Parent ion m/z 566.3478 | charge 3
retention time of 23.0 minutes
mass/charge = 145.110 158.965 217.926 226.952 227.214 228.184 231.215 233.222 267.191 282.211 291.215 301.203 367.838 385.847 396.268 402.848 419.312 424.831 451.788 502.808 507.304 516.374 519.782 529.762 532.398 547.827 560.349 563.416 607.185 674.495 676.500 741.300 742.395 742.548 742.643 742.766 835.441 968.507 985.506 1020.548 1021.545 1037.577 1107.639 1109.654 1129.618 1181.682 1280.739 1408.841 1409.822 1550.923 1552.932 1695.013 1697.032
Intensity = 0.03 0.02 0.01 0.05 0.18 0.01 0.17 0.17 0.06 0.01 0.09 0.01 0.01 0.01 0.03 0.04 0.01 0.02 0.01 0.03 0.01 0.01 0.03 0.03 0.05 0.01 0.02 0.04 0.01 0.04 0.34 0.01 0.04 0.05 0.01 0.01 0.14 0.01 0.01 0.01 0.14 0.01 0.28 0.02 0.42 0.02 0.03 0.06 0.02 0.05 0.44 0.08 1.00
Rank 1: [iTRAQ4plex]-K[iTRAQ4plex]VSSSEDLK[iTRAQ4plex]K[iTRAQ4plex]
Confidence in the match: 0.99
Chemical formula: C63[13C]12H133N17[15N]4O22
Precursor error: -0.1 ppm
Matched intensity: 40%
Cleavages seen: 7 of 9
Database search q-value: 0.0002
Protein match: ABC transporter substrate-binding protein (NGO_1152, Q5F7L8)
Protein's organism: Neisseria gonorrhoeae
Peak labels: tag ion at 145.110 | y2^2 at 282.211 | y1 at 291.215 | y4^2 at 396.268 | y5-H2O^2 at 451.788 | b2 at 516.374 | y7^2 at 547.827 | precursor-H2O^3 at 560.349 | y2 at 563.416 | y3 at 676.500 | b7 at 1021.545 | y8 at 1181.682 | y9 at 1280.739 | precursor at 1697.032

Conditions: Source organism: Neisseria gonorrhoeae. The sample was digested using trypsin. MS/MS acquired on Q Exactive.